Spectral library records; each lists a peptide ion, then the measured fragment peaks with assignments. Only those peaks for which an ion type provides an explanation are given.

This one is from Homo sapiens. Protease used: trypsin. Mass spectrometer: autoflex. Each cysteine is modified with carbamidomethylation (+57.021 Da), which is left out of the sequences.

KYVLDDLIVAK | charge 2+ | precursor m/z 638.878
373.22	15	b3-H2O+
391.23	10	b3+
543.39	11	y5+
630.37	21	parent-NH3++
658.41	15	y6+
734.36	15	b6+
773.43	15	y7+
847.46	54	b7+
886.52	100	y8+
960.54	41	b8+
985.60	55	y9+
1059.61	10	b9+
1130.64	11	b10+
1131.63	11	y10-NH3+
1148.65	31	y10+
Conf.: very high